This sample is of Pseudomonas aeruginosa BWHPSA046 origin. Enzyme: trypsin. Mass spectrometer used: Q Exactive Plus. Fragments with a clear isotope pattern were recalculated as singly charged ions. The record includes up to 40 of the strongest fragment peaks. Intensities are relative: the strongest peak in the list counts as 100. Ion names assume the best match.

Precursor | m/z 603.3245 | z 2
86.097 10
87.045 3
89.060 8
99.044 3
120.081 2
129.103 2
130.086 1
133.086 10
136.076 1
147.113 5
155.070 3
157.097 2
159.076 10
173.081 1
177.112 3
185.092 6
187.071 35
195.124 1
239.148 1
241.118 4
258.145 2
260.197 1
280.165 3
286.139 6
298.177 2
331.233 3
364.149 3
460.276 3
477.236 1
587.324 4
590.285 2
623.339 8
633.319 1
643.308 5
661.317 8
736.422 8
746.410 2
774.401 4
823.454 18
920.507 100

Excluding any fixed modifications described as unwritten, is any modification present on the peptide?
No modifications to list.

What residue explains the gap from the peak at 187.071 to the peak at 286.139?
The step is 99.068; valine (V) has residue mass 99.068 and matches it.

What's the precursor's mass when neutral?
It comes to 1204.634 Da, via (m/z − 1.00728) × 2.

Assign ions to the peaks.
imm. L/I at 86.097, y1-H2O at 129.103, y1-NH3 at 130.086, imm. Y at 136.076, y1 at 147.113, int. PS-CO at 157.097, a2 at 159.076, int. PS at 185.092, b2 at 187.071, a3 at 258.145, y2 at 260.197, int. PSI-H2O at 280.165, b3 at 286.139, int. PSI at 298.177, y3 at 331.233, int. YEA at 364.149, y4 at 460.276, int. IYEA at 477.236, int. PSIYE at 590.285, y5 at 623.339, int. PSIYEA at 661.317, y6 at 736.422, y7 at 823.454, y8 at 920.507

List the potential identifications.
* DAVPSIYEALK | 99%

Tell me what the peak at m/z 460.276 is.
The annotation at m/z 460.276 is y4, which stands for the last 4 residues (EALK), charge 1+.